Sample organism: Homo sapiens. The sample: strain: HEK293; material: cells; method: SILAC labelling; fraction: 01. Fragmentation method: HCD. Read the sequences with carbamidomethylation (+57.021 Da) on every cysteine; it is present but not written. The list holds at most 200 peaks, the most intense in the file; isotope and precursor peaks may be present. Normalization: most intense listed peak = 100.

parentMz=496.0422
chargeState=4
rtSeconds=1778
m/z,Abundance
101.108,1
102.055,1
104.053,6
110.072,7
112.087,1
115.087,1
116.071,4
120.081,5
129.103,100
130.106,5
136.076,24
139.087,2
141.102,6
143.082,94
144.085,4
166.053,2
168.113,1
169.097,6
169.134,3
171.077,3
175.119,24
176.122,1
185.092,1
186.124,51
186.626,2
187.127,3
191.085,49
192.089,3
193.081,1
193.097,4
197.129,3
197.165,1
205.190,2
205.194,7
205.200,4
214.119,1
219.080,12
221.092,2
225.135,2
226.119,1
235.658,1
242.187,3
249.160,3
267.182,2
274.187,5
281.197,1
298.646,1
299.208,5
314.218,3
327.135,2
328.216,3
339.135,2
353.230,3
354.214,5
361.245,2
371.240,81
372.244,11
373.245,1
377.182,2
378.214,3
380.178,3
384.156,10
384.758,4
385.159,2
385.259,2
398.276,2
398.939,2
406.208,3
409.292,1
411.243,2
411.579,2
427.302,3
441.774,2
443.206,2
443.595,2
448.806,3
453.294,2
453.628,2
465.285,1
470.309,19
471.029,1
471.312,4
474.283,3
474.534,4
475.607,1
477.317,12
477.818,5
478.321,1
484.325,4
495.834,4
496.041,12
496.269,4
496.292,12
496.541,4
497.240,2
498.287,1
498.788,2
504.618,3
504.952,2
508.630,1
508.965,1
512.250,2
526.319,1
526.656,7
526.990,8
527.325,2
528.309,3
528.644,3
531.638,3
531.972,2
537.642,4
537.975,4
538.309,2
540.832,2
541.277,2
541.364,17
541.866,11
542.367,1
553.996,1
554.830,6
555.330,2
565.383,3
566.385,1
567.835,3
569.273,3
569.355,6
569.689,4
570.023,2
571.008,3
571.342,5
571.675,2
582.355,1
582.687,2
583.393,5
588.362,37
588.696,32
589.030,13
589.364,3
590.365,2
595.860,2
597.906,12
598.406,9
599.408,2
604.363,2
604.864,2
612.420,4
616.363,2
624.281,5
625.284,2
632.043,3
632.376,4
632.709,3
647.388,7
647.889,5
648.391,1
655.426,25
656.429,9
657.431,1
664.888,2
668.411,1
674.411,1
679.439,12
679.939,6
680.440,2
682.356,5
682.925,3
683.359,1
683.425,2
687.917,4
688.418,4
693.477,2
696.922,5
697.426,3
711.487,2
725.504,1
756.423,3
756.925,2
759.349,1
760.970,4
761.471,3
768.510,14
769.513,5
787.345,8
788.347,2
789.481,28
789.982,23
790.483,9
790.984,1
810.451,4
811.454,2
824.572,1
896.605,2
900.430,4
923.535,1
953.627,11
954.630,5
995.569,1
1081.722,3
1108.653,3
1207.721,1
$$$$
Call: SMGKGYYLKGKIGKVPVR - firm, 99%
Calculated monoisotopic mass: 1980.1343 Da
Precursor mass error: +2.7 ppm
Explained intensity: 65%
Cleavages seen: 16 of 17
Protein match: Retroviral-like aspartic protease 1 (ASPRV1, Q53RT3)
Species: Homo sapiens
Precursor neutral mass: 1980.140 Da
Stretches of unproven order: G13-K14
Assigned peaks: 371.24 [y_3] | 186.12 [y_3²⁺] | 191.09 [a_2] | 588.36 [y_16³⁺] | 588.70 [y_16³⁺ 13C] | 789.48 [y_14²⁺] | 655.43 [y_6] | 175.12 [y_1] | 136.08 [Y immonium] | 789.98 [y_14²⁺ 13C] | 470.31 [y_4] | 541.36 [y_10²⁺] | 768.51 [y_7] | 589.03 [y_16³⁺ 13C2] | 477.32 [y_9²⁺] | 219.08 [b_2] | 496.29 [precursor⁴⁺ 13C] | 597.91 [y_11²⁺] | 496.04 [precursor⁴⁺] | 679.44 [y_12²⁺] | 372.24 [y_3 13C] | 953.63 [y_9] | 541.87 [y_10²⁺ 13C] | 384.16 [internal GYY] | 598.41 [y_11²⁺ 13C] | 656.43 [y_6 13C] | 790.48 [y_14²⁺ 13C2] | 526.99 [y_14³⁺ 13C] | 787.35 [b_7] | 526.66 [y_14³⁺] | 104.05 [M immonium] | 569.36 [y_15³⁺] | 679.94 [y_12²⁺ 13C] | 769.51 [y_7 13C] | 354.21 [y_3-NH3] | 274.19 [y_2] | 477.82 [y_9²⁺ 13C] | 954.63 [y_9 13C] | 624.28 [b_6] | 299.21 [internal LKG] | 537.98 [b_15³⁺ 13C] | 569.69 [y_15³⁺ 13C] | 760.97 [y_13²⁺] | 193.10 [internal GY-CO] | 471.31 [y_4 13C] | 537.64 [b_15³⁺] | 474.53 [y_17⁴⁺ 13C] | 900.43 [b_8] | 496.54 [precursor⁴⁺ 13C2] | 632.38 [y_17³⁺ 13C] | 384.76 [y_7²⁺] | 197.13 [internal VP] | 504.62 [b_14³⁺] | 169.13 [internal VP-CO] | 632.04 [y_17³⁺] | 314.22 [internal KGK] | 761.47 [y_13²⁺ 13C] | 1081.72 [y_10] | 353.23 [y_3-H2O] | 192.09 [a_2 13C] | 328.22 [y_6²⁺] | 242.19 [internal LK] | 589.36 [y_16³⁺ 13C3] | 406.21 [internal GKGY] | 474.28 [y_17⁴⁺] | 427.30 [internal LKGK] | 448.81 [y_8²⁺] | 632.71 [y_17³⁺ 13C2] | 756.42 [b_14²⁺] | 398.94 [y_11³⁺] | 788.35 [b_7 13C] | 570.02 [y_15³⁺ 13C2] | 398.28 [internal IGKV] | 361.25 [y_10³⁺] | 527.33 [y_14³⁺ 13C2] | 497.24 [internal GYYL] | 453.29 [y_12³⁺] | 221.09 [internal GY] | 453.63 [y_12³⁺ 13C] | 680.44 [y_12²⁺ 13C2] | 756.93 [b_14²⁺ 13C] | 504.95 [b_14³⁺ 13C] | 327.14 [internal YY] | 896.61 [y_8] | 538.31 [b_15³⁺ 13C2] | 186.63 [y_3²⁺ 13C] | 385.26 [y_7²⁺ 13C] | 443.21 [b_5-H2O] | 512.25 [internal KGYY] | 385.16 [internal GYY 13C] | 625.28 [b_6 13C] | 235.66 [y_4²⁺] | 112.09 [R-NH3 immonium] | 176.12 [y_1 13C] | 759.35 [a_7] | 790.98 [y_14²⁺ 13C3] | 101.11 [K immonium] | 373.25 [y_3 13C2] | 542.37 [y_10²⁺ 13C2] | 657.43 [y_6 13C2] | 478.32 [y_9²⁺ 13C2]